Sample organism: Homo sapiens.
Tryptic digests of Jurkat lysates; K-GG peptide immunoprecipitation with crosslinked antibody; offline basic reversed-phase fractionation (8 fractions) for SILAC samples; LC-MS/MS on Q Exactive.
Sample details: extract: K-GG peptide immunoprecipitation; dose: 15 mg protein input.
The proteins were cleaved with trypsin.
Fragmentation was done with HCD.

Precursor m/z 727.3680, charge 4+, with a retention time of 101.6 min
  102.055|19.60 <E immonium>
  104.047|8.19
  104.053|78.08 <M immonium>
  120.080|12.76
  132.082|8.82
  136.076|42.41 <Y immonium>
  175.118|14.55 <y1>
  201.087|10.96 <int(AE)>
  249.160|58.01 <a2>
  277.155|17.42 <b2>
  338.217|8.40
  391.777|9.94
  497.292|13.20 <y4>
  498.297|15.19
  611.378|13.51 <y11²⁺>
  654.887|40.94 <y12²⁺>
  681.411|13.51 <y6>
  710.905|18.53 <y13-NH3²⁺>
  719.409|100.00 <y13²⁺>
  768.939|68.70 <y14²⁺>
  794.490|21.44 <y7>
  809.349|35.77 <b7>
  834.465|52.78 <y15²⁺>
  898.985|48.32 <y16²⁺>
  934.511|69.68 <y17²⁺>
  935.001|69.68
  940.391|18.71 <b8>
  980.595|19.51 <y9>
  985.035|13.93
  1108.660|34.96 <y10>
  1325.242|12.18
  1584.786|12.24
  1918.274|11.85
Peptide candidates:
  YITAAC(+57.02)EMVAEMVESLQSVLALGHKR	confident
Modifications: carbamidomethylation on C6; Molecular formula: C125H208N34O39S3; Calculated monoisotopic mass: 2905.4500 Da; Intensity explained: 82%; Bonds covered: 16 of 25; Protein match: Huntingtin (HTT, P42858); Precursor neutral mass: 2905.443 Da